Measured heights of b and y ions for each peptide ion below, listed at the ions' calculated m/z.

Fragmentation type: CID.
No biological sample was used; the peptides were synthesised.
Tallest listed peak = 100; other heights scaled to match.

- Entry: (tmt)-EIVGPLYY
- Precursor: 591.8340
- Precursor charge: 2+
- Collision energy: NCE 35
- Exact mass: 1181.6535
  Ion m/z        RA assignment
=============================
  182.081         4        y1
  345.145        25        y2
  472.297        19        b2
  555.281         8        y4
  571.365        31        b3
  612.303        25        y5
  628.387        12        b4
  711.371        15        y6
  838.524       100        b6
 1001.587        19        b7

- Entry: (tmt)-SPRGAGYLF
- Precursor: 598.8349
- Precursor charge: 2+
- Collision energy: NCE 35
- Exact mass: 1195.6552
  Ion m/z        RA assignment
=============================
  279.170         9        y2
  317.202        13        b1
  349.711         3      b5++
  378.222         6      b6++
  442.234         2        y3
  459.753        53      b7++
  499.255         1        y4
  516.295       100      b8++
  570.292        11        y5
  627.314         2        y6
  698.415         1        b5
  755.436         3        b6
  783.415        10        y7
  880.468        30        y8
  918.500        25        b7
 1031.583        11        b8

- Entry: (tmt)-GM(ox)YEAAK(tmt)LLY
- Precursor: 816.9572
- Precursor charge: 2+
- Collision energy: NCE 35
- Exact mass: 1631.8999
  Ion m/z        RA assignment
=============================
  287.192         1        b1
  434.227         3        b2
  597.290         2        b3
  613.336        23      b7++
  669.878        55      b8++
  726.333       100        b4
  765.507         6        y4
  797.370         3        b5
  836.544         6        y5
  868.407         4        b6
  907.581        15        y6
 1036.624         5        y7
 1199.687         5        y8

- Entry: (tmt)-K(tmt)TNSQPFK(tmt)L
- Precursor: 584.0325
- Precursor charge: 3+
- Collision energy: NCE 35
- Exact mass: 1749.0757
  Ion m/z        RA assignment
=============================
  245.184         2      y2++
  294.218         2      b1++
  344.742         2      b2++
  367.244         9      y4++
  401.763        19      b3++
  431.273        13      y5++
  445.279        25      b4++
  489.360        15        y2
  509.308       100      b5++
  531.811         3      y7++
  557.835         4      b6++
  587.428         1        b1
  631.369         4      b7++
  636.428        10        y3
  733.481        95        y4
  802.519         3        b3
  861.540         6        y5
  889.551         4        b4
  948.572         6        y6
 1017.609        12        b5
 1062.615         1        y7
 1163.662         2        y8

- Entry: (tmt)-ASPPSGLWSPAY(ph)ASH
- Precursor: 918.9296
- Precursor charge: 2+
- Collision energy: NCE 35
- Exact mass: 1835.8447
  Ion m/z        RA assignment
=============================
  301.207         7        b1
  314.146         5        y3
  388.239        33        b2
  406.652         1      y7++
  485.292         5        b3
  499.692         3      y8++
  557.176        17        y4
  582.345         1        b4
  584.745        10     y10++
  628.213         9        y5
  669.377        14        b5
  676.787         2     y12++
  725.265        90        y6
  726.398        39        b6
  768.830        10     y14++
  812.297        69        y7
  839.482        84        b7
  998.377        28        y8
 1025.562        73        b8
 1111.461        14        y9
 1112.594       100        b9
 1168.482         7       y10
 1209.646         6       b10
 1255.514         9       y11
 1280.684        12       b11
 1352.567         9       y12
 1449.620        31       y13
 1523.713        14       b12
 1536.652         5       y14
 1594.750        15       b13
 1681.782         9       b14

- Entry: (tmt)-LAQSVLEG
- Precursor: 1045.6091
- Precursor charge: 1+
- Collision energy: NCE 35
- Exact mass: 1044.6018
  Ion m/z        RA assignment
=============================
  343.254         7        b1
  414.291        11        b2
  542.350        25        b3
  629.382        42        b4
  728.450        67        b5
  841.534        71        b6
  970.577       100        b7

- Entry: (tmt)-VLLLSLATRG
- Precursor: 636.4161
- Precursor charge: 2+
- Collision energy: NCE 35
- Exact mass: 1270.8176
  Ion m/z        RA assignment
=============================
  232.140         2        y2
  302.674         3      y6++
  329.239        51        b1
  333.188         4        y3
  404.225        10        y4
  415.758         2      y8++
  442.323        50        b2
  472.300         2      y9++
  517.309        21        y5
  555.407        66        b3
  598.900        51      b9++
  604.341        61        y6
  668.491        42        b4
  717.425        43        y7
  755.523        53        b5
  830.509        49        y8
  868.607        31        b6
  939.644        25        b7
  943.594       100        y9
 1040.692         7        b8

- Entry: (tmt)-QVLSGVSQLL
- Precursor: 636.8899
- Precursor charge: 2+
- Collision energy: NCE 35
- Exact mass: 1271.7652
  Ion m/z        RA assignment
=============================
  245.186        13        y2
  358.229         4        b1
  457.297        17        b2
  460.277        48        y4
  616.366         9        y6
  657.413         9        b4
  703.398        17        y7
  714.435         4        b5
  813.503       100        b6
  816.483        13        y8
  900.535         9        b7
 1028.594        43        b8

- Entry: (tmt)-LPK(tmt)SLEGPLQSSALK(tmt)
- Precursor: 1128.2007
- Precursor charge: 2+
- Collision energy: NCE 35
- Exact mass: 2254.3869
  Ion m/z        RA assignment
=============================
  343.254         4        b1
  376.276         8        y1
  489.360         6        y2
  560.397         4        y3
  647.429         4        y4
  734.461        10        y5
  761.474         2     b10++
  797.565         8        b3
  804.990         2     b11++
  848.506         2     b12++
  862.520         5        y6
  884.024         5     b13++
  884.597         8        b4
  940.567         6     b14++
  957.077       100     y14++
  975.604         1        y7
  997.681        11        b5
 1072.656        10        y8
 1129.678         5        y9
 1183.745         8        b7
 1258.720         8       y10
 1371.804         6       y11
 1393.882         5        b9
 1458.837        11       y12
 1521.940         9       b10
 1608.973         3       b11
 1696.005         2       b12
 1767.042         6       b13
 1816.094         2       y13
 1880.126        13       b14
 1913.147        27       y14

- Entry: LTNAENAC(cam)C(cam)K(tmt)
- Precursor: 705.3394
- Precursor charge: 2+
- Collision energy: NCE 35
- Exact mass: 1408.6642
  Ion m/z        RA assignment
=============================
  329.182         6        b3
  376.276        58        y1
  400.219        11        b4
  441.212         1      y5++
  505.733         7      y6++
  529.262        31        b5
  536.306        64        y2
  541.252        10      y7++
  598.273        85      y8++
  643.305        43        b6
  648.797         8      y9++
  714.342        10        b7
  767.374        53        y4
  874.372         4        b8
  881.417       100        y5
 1010.460        46        y6
 1034.403        11        b9
 1081.497        19        y7
 1195.540         1        y8

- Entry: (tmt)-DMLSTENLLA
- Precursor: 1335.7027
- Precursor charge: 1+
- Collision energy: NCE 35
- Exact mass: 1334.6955
  Ion m/z        RA assignment
=============================
  476.238         5        b2
  589.322        12        b3
  676.354         9        b4
  777.401         7        b5
  906.444        27        b6
 1020.487        57        b7
 1133.571       100        b8
 1246.655        95        b9

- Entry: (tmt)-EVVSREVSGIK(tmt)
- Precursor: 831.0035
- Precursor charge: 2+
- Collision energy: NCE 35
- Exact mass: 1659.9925
  Ion m/z        RA assignment
=============================
  359.213        14        b1
  376.276        39        y1
  431.266         2      y6++
  458.281        15        b2
  465.266         1      b6++
  489.360         5        y2
  509.316         3      y7++
  546.381        16        y3
  552.832         4      y8++
  557.350        13        b3
  558.317         5      b8++
  586.827         5      b9++
  602.367         5      y9++
  633.413        22        y4
  643.369        19     b10++
  644.382        10        b4
  651.901       100     y10++
  732.482        20        y5
  800.483        43        b5
  861.524        17        y6
  929.525        14        b6
 1017.625         5        y7
 1028.594        12        b7
 1104.657        10        y8
 1115.626         7        b8
 1172.647         6        b9
 1203.726         8        y9
 1285.731        32       b10
 1302.794        11       y10

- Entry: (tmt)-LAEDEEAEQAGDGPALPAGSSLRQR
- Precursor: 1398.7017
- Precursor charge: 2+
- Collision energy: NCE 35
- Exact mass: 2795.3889
  Ion m/z        RA assignment
=============================
  655.370         4     y13++
  658.361         8        b4
  659.395         1        y5
  916.446         6        b6
  940.982         2     y19++
  971.538         2        y9
  987.483         5        b7
 1070.025        12     y21++
 1084.622         1       y10
 1116.526        12        b8
 1155.659         2       y11
 1192.060         1     y23++
 1227.578         5     y24++
 1244.584         7        b9
 1247.617         1     b23++
 1252.712         4       y12
 1309.734        95       y13
 1311.646         5     b24++
 1315.621         5       b10
 1372.643         5       b11
 1424.760         1       y14
 1481.782         1       y15
 1487.670       100       b12
 1544.691         1       b13
 1680.878         3       y17
 1712.781         2       b15
 1825.865         3       b16
 1880.957         2       y19